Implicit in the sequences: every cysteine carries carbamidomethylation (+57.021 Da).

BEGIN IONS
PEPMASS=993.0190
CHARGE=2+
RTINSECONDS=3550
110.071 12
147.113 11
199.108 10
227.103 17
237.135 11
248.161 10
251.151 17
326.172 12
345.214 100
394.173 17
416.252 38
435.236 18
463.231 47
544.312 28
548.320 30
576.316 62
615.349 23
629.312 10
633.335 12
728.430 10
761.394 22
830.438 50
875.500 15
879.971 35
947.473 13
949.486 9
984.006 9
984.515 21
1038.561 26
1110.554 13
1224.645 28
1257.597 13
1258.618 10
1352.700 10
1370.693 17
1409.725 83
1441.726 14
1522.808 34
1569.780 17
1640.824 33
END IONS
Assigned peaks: 147.113: y1 +K, 248.161: y2 +T, 345.214: y3 +P, 416.252: y4 +A, 544.312: y6 +GA, 615.349: y7 +A, 728.430: y8 +I, 875.500: y9 +F, 1038.561: y10 +Y, 1224.645: y11 +W, 1352.700: y12 +Q, 1409.725: y13 +G, 1522.808: y14 +L, 830.438: y15^2 +H, 879.971: y16^2 +V, 227.103: b2 +PE, 326.172: b3 +V, 463.231: b4 +H, 576.316: b5 +L, 633.335: b6 +G, 761.394: b7 +Q, 947.473: b8 +W, 1257.597: b10 +YF, 629.312: b10^2, 1370.693: b11 +I, 1441.726: b12 +A, 1569.780: b14 +GA, 1640.824: b15 +A, 199.108: a2, 435.236: a4, 548.320: a5, 984.006: precursor-H2O^2, 984.515: precursor-NH3^2, 237.135: internal VH, 251.151: internal HL, 110.071: immonium H
Assignment: PEVHLGQWYFIAGAAPTK
Match confidence: 99%
Elemental formula: C95H137N23O24; Mass error: +1.4 ppm; Observed mass: 1984.023 Da; Order not fixed by the main ion series: P1-E2, G13-A14

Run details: Species sampled: Homo sapiens. Frag. method: HCD.